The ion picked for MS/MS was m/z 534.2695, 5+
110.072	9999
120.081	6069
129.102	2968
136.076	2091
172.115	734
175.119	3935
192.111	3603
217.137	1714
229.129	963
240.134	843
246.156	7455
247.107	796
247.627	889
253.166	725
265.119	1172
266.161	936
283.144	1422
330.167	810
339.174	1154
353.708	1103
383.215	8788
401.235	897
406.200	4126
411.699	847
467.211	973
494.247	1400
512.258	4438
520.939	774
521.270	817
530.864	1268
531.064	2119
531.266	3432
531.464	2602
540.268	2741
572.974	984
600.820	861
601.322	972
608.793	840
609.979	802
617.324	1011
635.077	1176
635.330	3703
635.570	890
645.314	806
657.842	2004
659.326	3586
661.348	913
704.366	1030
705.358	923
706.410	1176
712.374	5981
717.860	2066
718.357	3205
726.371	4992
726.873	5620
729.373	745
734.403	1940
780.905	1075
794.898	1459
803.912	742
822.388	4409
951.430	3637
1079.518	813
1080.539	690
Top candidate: MLRFSVFYRNHHKEYFQ(deam)HAR
Confidence: 0.99
Could also be: nothing close
Modified residues: deamidation on Q17 | Theoretical neutral mass: 2666.3077 Da | Share of listed intensity explained: 80% | Cleavages seen: 14 of 19 | Organism: Homo sapiens
Identified fragments: 175.119 is y1, 246.156 is y2, 383.215 is y3, 192.111 is y3^2, 512.258 is y4, 659.326 is y5, 330.167 is y5^2, 822.388 is y6, 411.699 is y6^2, 951.430 is y7, 1079.518 is y8, 540.268 is y8^2, 608.793 is y9^2, 406.200 is y9^3, 645.314 is y14^3, 401.235 is b3, 635.330 is b5, 734.403 is b6, 600.820 is b9^2, 657.842 is b10^2, 726.371 is b11^2, 794.898 is b12^2, 572.974 is b13^3, 229.129 is y2-NH3, 494.247 is y4-H2O, 467.211 is y7-H2O^2, 617.324 is b5-H2O, 717.860 is b11-NH3^2, 217.137 is a2, 706.410 is a6, 530.864 is p-NH3^5, 266.161 is internal HK, 110.072 is Imm-H, 120.081 is Imm-F, 136.076 is Imm-Y, 531.064 is p-NH3^5+i, 531.266 is p-NH3^5+2i, 531.464 is p-NH3^5+3i, 601.322 is b9^2+i, 718.357 is b11-NH3^2+i, 726.873 is b11^2+i

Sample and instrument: The biological source of the sample is Homo sapiens. The digestion used trypsin. Fragmentation: HCD.